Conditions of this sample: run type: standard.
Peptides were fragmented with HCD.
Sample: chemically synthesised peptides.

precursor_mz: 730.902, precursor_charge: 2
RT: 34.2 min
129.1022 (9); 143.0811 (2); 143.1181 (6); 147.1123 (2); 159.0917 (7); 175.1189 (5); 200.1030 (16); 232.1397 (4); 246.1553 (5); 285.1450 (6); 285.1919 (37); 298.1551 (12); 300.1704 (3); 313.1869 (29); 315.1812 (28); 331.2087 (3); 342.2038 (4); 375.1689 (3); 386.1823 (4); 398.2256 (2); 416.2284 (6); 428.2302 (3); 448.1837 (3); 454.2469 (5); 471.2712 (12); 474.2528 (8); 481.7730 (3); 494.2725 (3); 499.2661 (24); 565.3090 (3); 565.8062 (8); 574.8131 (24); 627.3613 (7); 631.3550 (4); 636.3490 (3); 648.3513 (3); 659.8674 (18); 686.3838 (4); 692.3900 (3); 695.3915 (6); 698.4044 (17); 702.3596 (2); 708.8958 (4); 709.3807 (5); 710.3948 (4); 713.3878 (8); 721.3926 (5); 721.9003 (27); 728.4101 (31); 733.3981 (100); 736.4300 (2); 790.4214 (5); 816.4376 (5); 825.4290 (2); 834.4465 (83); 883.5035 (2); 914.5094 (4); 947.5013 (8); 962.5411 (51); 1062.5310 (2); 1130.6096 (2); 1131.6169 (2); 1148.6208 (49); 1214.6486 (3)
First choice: AAGIWKTPAAYVGR - very strong
Modifications: none
Formula: C68H105N19O17
Calculated monoisotopic mass: 1459.7936 Da
Intensity explained: 81%
Stretches of unproven order: none
Matched peaks: 175.12: y1, 232.14: y2, 331.21: y3, 494.27: y4, 565.31: y5, 636.35: y6, 733.40: y7, 834.45: y8, 962.54: y9, 481.77: y9 2+, 1148.62: y10, 574.81: y10 2+, 631.36: y11 2+, 659.87: y12 2+, 695.39: y13 2+, 143.08: b2, 200.10: b3, 313.19: b4, 499.27: b5, 627.36: b6, 728.41: b7, 565.81: b11 2+, 816.44: y8-H2O, 686.38: y13-H2O 2+, 710.39: b7-H2O, 285.19: a4, 471.27: a5, 721.90: precursor-H2O 2+, 300.17: IW internal, 315.18: WK internal, 416.23: WKT internal, 428.23: AGIW internal, 159.09: immonium W